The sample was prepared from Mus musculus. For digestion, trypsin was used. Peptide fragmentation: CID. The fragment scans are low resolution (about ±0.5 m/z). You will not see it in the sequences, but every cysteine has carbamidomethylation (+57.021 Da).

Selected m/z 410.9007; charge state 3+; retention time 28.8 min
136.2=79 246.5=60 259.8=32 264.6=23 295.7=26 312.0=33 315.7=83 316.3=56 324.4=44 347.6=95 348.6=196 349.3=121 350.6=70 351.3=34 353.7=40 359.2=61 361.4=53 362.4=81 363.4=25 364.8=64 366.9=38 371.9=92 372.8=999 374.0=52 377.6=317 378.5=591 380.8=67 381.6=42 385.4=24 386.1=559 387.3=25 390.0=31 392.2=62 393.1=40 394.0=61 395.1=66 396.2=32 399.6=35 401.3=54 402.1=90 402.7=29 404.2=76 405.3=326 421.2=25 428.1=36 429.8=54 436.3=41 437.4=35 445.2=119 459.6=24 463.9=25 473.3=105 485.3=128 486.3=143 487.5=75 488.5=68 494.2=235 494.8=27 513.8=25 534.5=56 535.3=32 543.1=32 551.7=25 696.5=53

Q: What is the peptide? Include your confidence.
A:
- KKPT(+79.97)PIIPEK: very high

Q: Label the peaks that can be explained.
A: 324.4: b6-H3PO4^2+; 348.6: y6^2+; 362.4: b9^3+ or y9-H2O^3+; 378.5: parent-H3PO4^3+; 380.8: b7-H3PO4^2+; 405.3: parent-H2O^3+; 486.3: y4; 494.2: b9-H3PO4^2+; 696.5: y6

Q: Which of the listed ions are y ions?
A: y4 and y6.

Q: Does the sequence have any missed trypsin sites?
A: 1 altogether: after K1.

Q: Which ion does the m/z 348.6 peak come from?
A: mz=348.6; ion=y6^2+; description=the last 6 residues (PIIPEK), charge 2+

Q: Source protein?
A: Cordon-bleu protein-like 1 (Cobll1, Q3UMF0), residues 180 to 189.